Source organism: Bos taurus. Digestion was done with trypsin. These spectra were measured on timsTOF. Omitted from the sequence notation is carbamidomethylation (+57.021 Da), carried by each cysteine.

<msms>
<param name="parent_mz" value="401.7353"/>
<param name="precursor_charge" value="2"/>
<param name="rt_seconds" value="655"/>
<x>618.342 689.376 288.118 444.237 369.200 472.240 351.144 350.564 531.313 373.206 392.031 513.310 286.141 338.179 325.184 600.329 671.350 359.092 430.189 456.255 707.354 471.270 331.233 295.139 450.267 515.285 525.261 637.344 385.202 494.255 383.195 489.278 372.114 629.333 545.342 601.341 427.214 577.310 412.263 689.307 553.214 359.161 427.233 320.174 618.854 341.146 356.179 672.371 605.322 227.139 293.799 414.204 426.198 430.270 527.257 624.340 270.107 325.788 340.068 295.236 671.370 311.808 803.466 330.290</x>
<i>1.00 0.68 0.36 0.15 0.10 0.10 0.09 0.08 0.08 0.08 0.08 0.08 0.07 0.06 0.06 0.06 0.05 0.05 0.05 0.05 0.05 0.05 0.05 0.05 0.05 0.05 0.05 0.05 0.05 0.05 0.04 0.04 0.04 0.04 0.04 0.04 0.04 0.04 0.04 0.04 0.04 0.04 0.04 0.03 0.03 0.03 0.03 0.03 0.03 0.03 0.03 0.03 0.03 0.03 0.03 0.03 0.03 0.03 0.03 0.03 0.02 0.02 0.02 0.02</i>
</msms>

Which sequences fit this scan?
LASEALAK, fairly high

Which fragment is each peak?
270.107 internal ASE-H2O | 288.118 internal ASE | 331.233 y(3) | 383.195 b(4)-H2O | 472.240 b(5) | 513.310 y(5)-H2O | 531.313 y(5) | 600.329 y(6)-H2O | 618.342 y(6) | 671.370 y(7)-H2O | 689.376 y(7)